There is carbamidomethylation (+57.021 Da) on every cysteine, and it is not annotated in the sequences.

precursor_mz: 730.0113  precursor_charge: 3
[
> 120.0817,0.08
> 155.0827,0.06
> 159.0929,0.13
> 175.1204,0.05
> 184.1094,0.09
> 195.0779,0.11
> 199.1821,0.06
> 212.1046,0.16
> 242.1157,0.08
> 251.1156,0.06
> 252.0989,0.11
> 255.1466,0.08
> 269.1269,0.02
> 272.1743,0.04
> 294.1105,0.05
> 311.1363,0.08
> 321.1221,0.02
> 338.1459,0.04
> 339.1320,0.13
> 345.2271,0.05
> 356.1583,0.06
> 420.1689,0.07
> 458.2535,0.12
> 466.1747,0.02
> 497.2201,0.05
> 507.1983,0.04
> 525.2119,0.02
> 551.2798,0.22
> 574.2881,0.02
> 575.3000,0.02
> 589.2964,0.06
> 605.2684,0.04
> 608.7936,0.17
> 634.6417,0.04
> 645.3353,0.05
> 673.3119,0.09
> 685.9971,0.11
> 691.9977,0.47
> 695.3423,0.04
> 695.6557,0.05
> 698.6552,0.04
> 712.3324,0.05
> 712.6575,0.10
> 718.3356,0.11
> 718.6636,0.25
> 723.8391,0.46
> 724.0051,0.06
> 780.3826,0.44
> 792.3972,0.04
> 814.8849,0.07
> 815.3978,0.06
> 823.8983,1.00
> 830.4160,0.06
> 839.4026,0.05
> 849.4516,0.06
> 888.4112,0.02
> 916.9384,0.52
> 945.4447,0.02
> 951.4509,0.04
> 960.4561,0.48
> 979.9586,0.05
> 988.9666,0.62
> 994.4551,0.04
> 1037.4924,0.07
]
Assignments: 175.1204: y1, 272.1743: y2, 458.2535: y3, 830.4160: y7, 945.4447: y8, 551.2798: y9++, 608.7936: y10++, 673.3119: y11++, 723.8391: y12++, 780.3826: y13++, 823.8983: y14++, 916.9384: y15++, 960.4561: y16++, 988.9666: y17++, 1037.4924: y18++, 691.9977: y18+++, 212.1046: b2, 269.1269: b3, 356.1583: b4, 255.1466: y2-NH3, 814.8849: y14-H2O++, 951.4509: y16-H2O++, 979.9586: y17-H2O++, 195.0779: b2-NH3, 251.1156: b3-H2O, 252.0989: b3-NH3, 338.1459: b4-H2O, 339.1320: b4-NH3, 525.2119: b5-NH3, 184.1094: a2, 724.0051: precursor-H2O+++, 155.0827: internal PG, 242.1157: internal PGS, 159.0929: immonium W
Likeliest peptide: NPGSWSLTEDRDVSGEWPR
Estimated probability: 99%
Modified residues: none
Chemical formula: C94H138N28O33
Theoretical neutral mass: 2186.9981 Da
Cleavages seen: 15 of 18
Species: Homo sapiens
Neutral mass: 2187.012 Da
Residues whose order the peaks leave open: V13-E16

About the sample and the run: Derived from Homo sapiens. Cleaved with trypsin. MS2 fragmentation method: HCD.